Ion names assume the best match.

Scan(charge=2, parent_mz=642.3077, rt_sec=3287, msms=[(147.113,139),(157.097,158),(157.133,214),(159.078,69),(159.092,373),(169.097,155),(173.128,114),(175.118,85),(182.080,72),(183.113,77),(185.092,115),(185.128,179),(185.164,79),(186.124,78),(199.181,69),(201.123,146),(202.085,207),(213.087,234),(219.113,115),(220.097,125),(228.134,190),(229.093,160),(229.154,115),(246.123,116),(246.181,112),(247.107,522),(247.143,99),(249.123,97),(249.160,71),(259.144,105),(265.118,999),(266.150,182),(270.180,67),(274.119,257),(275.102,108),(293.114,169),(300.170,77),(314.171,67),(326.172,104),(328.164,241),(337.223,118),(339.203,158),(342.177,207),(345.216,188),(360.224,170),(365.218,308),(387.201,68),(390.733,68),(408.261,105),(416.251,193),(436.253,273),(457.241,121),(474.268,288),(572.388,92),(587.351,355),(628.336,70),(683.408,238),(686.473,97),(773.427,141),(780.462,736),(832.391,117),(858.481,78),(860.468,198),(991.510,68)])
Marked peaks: 147.113 y1 | 246.181 y2 | 360.224 y3 | 474.268 y4 | 587.351 y5 | 773.427 y6 | 860.468 y7 | 991.510 y8 | 293.114 b2 | 229.154 y2-17 | 457.241 y4-17 | 275.102 b2-18 | 265.118 a2 | 328.164 int. NNV | 342.177 int. LNN | 387.201 int. SWL | 159.092 immonium W
Peptide candidates: {"EYMSWLNNVK": "almost certain"}
Calculated mass: 1282.6016 Da | Bonds covered: 8 of 9 | Protein: Mitochondrial acidic protein mam33 (MMYC01_208222, A0A175VTP0) | Location: 288-297 | Protein's organism: Madurella mycetomatis | Residues whose order the peaks leave open: E1-Y2
Likely also present: GVLSFPPAVAPTK, charge 2, m/z 642.37; its peaks: 157.097 b2 | 270.180 b3 | 345.216 y3 | 416.251 y4 | 683.408 y7 | 780.462 y8

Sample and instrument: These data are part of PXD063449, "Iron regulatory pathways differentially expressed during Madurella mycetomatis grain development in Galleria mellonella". The sample analysed here came from Madurella mycetomatis. Peptides were generated by digestion with trypsin. Measured on Q Exactive (HCD).